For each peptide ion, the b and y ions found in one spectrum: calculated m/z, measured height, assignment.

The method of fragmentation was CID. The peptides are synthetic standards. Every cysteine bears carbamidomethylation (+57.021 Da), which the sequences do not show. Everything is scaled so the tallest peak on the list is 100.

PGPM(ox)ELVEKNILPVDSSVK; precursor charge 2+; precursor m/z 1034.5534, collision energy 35
399.170 11 b4
420.245 26 y4
528.212 4 b5
535.272 7 y5
641.296 7 b6
669.360 4 b12²⁺
731.393 100 y7
740.365 11 b7
824.934 7 b15²⁺
835.472 4 y15²⁺
844.477 30 y8
868.450 4 b16²⁺
869.407 19 b8
911.966 7 b17²⁺
957.562 19 y9
961.501 4 b18²⁺
986.027 7 y18²⁺
997.502 19 b9
1071.604 26 y10
1199.699 22 y11
1224.629 26 b11
1328.742 26 y12
1337.713 70 b12
1427.810 19 y13
1540.895 11 y14
1648.861 26 b15

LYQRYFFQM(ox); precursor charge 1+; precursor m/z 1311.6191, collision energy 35
561.314 17 b4
724.378 6 b5
751.312 2 y5
871.446 6 b6
1018.515 11 b7
1035.472 5 y7
1146.573 100 b8

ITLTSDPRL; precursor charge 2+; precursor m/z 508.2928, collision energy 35
215.139 20 b2
385.256 100 y3
401.227 16 y7²⁺
429.271 20 b4
442.745 12 b8²⁺
451.751 12 y8²⁺
500.283 8 y4
587.315 28 y5
631.330 60 b6
688.362 32 y6
801.446 56 y7
902.494 4 y8

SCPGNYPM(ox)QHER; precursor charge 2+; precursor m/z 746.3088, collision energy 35
248.070 1 b2
304.162 1 y2
441.220 2 y3
569.279 1 y4
622.777 100 y10²⁺
679.250 6 b6
702.793 3 y11²⁺
716.314 1 y5
813.367 18 y6
976.431 5 y7
1090.474 1 y8
1147.495 1 y9
1244.548 10 y10
1317.499 1 b11

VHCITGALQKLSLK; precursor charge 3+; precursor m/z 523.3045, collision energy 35
237.135 16 b2
347.229 2 y3
397.165 4 b3
415.279 2 y7²⁺
460.313 3 y4
479.308 1 y9²⁺
490.753 53 b9²⁺
510.249 2 b4
529.832 2 y10²⁺
586.374 8 y11²⁺
588.408 4 y5
611.297 3 b5
654.858 1 b12²⁺
666.389 100 y12²⁺
711.400 2 b13²⁺
716.466 5 y6
734.919 4 y13²⁺
739.356 6 b7
829.551 2 y7
852.440 2 b8
980.498 1 b9
1058.657 2 y10

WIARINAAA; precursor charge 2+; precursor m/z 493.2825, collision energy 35
161.092 3 y2
232.129 2 y3
300.171 16 b2
346.172 1 y4
371.208 2 b3
377.722 2 b6²⁺
400.243 2 y8²⁺
413.240 27 b7²⁺
448.759 100 b8²⁺
459.256 2 y5
527.309 5 b4
615.357 4 y6
640.393 6 b5
686.394 59 y7
754.436 7 b6
799.478 3 y8
825.473 18 b7
896.510 3 b8

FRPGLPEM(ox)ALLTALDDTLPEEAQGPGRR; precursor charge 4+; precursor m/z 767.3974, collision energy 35
304.177 2 b2
435.731 1 y8²⁺
472.737 3 b8²⁺
508.255 12 b9²⁺
542.316 2 y5
548.778 7 y10²⁺
551.945 3 y15³⁺
564.797 39 b10²⁺
571.335 8 b5
575.624 1 y16³⁺
605.320 4 y11²⁺
609.306 4 y17³⁺
621.339 45 b11²⁺
647.001 6 y18³⁺
655.844 9 y12²⁺
668.388 2 b6
671.863 15 b12²⁺
684.695 2 y19³⁺
707.382 36 b13²⁺
708.375 14 y20³⁺
713.358 21 y13²⁺
741.411 2 y7
757.386 2 y21³⁺
797.430 4 b7
800.401 2 y22³⁺
821.437 7 b15²⁺
827.413 87 y15²⁺
832.751 9 y23³⁺
862.932 56 y16²⁺
870.454 3 y8
878.951 3 b16²⁺
913.456 100 y17²⁺
921.804 15 y26³⁺
929.474 3 b17²⁺
944.466 2 b8
964.824 1 b27³⁺
969.998 60 y18²⁺
973.838 2 y27³⁺
986.016 3 b18²⁺
1015.503 3 b9
1026.540 8 y19²⁺
1062.058 6 y20²⁺
1128.587 4 b10
1135.576 1 y21²⁺
1241.671 2 b11

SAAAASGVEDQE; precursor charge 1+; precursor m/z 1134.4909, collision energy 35
372.188 1 b5
391.146 2 y3
459.220 2 b6
516.241 6 b7
520.189 4 y4
615.310 39 b8
619.257 6 y5
676.278 27 y6
744.352 30 b9
763.310 64 y7
834.348 46 y8
859.379 58 b10
905.385 36 y9
976.422 36 y10
987.438 100 b11